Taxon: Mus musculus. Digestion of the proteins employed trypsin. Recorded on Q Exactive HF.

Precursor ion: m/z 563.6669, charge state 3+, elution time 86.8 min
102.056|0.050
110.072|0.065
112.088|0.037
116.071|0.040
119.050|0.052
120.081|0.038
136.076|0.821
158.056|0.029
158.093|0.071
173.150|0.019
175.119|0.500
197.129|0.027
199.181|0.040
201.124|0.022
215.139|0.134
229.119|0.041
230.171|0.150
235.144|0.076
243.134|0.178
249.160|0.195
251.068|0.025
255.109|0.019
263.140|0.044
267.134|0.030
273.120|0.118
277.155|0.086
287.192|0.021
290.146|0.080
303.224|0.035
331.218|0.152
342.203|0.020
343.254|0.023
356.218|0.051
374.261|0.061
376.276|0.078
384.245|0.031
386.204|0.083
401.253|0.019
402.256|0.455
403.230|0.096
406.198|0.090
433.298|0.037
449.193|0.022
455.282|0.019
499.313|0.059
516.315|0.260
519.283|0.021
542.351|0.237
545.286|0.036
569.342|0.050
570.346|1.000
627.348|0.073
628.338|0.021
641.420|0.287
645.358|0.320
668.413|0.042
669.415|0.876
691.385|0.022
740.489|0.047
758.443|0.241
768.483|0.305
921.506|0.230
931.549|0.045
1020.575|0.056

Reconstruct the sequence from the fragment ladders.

At charge 3+, a precursor m/z of 563.6669 gives a neutral mass of 1687.979 Da.

y-ion ladder, read starting at the C-terminus, from H2O plus a proton (19.018):
y1 175.119: +156.101 = R
y2 290.146: +115.027 = D
y3 403.230: +113.084 = L/I
y4 516.315: +113.085 = L/I
y5 645.358: +129.043 = E
y6 758.443: +113.085 = L/I
y7 921.506: +163.063 = Y
y8 1020.575: +99.069 = V
From the last y ion up to MH+: 668.41 = unidentified residues

From the N-terminus, the b series, with one proton (1.007) as its origin:
b1 331.218: +330.211 = T with the terminal +229.16
b2 402.256: +71.038 = A
b3 499.313: +97.057 = P
b4 570.346: +71.033 = A
b5 669.415: +99.069 = V
b6 768.483: +99.068 = V
b7 931.549: +163.066 = Y

The matching sequence is (+229.16)-TAPAVVYIEILDR, which has a calculated mass of 1687.971 Da. The mass differences alone cannot distinguish L from I.

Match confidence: very high
Assignments:
| m/z | ion |
|---|---|
| 102.06 | imm(E) |
| 112.09 | imm(R-NH3) |
| 136.08 | imm(Y) |
| 158.09 | y1-NH3 |
| 175.12 | y1 |
| 201.12 | int. LD-CO |
| 215.14 | int. IE-CO |
| 229.12 | int. LD |
| 230.17 | tag ion |
| 235.14 | int. VY-CO |
| 243.13 | int. IE |
| 249.16 | int. YI-CO |
| 263.14 | int. VY |
| 273.12 | y2-NH3 |
| 277.16 | int. YI |
| 290.15 | y2 |
| 303.22 | a1 |
| 331.22 | b1 |
| 342.20 | int. ILD |
| 356.22 | int. IEI |
| 374.26 | a2 |
| 384.25 | b2-H2O |
| 386.20 | y3-NH3 |
| 402.26 | b2 |
| 403.23 | y3 |
| 406.20 | int. YIE |
| 499.31 | b3 |
| 516.32 | y4 |
| 519.28 | int. YIEI |
| 542.35 | a4 |
| 570.35 | b4 |
| 627.35 | y5-H2O |
| 628.34 | y5-NH3 |
| 641.42 | a5 |
| 645.36 | y5 |
| 669.42 | b5 |
| 740.49 | a6 |
| 758.44 | y6 |
| 768.48 | b6 |
| 921.51 | y7 |
| 931.55 | b7 |
| 1020.58 | y8 |